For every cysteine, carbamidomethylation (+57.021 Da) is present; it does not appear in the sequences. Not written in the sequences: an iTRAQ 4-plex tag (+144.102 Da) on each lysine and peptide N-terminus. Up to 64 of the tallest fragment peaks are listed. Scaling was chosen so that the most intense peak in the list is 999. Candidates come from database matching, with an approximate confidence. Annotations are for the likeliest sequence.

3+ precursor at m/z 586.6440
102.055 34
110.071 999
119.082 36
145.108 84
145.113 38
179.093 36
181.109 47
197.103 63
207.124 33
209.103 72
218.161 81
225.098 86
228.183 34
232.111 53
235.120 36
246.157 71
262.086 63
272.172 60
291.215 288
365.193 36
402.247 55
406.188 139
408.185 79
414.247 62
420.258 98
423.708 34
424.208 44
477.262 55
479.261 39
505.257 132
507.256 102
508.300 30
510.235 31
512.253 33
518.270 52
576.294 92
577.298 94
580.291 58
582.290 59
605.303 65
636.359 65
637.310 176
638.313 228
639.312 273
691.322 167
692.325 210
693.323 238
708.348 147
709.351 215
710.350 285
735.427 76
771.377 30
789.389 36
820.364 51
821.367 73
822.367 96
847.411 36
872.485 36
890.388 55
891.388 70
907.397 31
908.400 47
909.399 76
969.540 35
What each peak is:
- y2 +PR, 272.172
- y4 +HV, 508.300
- y5 +Q, 636.359
- y6 +V, 735.427
- y7 +H, 872.485
- y8 +P, 969.540
- b4, 518.270
- b5 +S, 605.303
- b7 +PS, 789.389
- b9^2+ +PH, 512.253
- b7-H2O, 771.377
- internal HVQ, 365.193
- imm(H), 110.071
- intact tag, 145.108
Top candidate: ASSQSPSPHVQHVPR
Estimated confidence: very strong, 99%
PTMs: only the fixed ones
Monoisotopic mass: 1756.9091 Da
Precursor error: +0.6 ppm
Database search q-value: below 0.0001
Protein: Alpha-N-acetylgalactosaminide alpha-2,6-sialyltransferase 2 (St6galnac2, C0J8I2)
Position in protein: 71-85
Protein's organism: Mus musculus

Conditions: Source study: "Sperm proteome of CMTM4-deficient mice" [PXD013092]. Source species: Mus musculus. Sample conditions: material: sperm; itraq mix: Cmtm4 knockout and wild type. Protein digestion was performed with trypsin. MS/MS acquired on Q Exactive.